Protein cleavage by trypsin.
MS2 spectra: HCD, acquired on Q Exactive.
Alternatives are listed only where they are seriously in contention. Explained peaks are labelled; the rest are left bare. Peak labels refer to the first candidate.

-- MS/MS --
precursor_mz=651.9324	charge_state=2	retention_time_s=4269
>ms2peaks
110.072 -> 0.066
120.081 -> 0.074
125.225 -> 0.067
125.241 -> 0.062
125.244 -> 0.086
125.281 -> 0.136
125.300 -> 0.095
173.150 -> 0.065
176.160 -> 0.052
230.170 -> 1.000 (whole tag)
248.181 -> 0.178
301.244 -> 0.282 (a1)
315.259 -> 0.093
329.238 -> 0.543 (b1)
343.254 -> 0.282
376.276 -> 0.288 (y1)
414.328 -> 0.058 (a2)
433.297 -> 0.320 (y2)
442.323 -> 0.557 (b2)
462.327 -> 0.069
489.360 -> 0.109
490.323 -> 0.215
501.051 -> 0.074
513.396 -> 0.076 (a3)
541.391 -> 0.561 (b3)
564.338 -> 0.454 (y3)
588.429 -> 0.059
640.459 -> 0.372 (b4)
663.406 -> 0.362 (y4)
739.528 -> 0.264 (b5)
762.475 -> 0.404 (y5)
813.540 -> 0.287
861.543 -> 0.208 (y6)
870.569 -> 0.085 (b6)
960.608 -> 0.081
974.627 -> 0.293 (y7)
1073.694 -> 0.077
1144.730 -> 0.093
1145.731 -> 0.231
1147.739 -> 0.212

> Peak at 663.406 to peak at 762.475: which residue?
Observed difference: 99.069. Matching residue: valine (V). Residue mass: 99.068.

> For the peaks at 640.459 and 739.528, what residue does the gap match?
The interval measures 99.069 and matches valine (V), residue mass 99.068.

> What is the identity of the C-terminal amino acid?
K, lysine.

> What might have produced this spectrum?
(+229.16)-VLVVVMGK(+229.16) (prob. 0.99)

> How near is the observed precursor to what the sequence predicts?
Calculation gives m/z 651.9328, hence an error of -0.6 ppm.

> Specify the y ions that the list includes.
y1, y2, y3, y4, y5, y6 and y7.

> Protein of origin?
Profilin (A0A8C5CTN4), residues 118 to 125.

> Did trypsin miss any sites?
None present.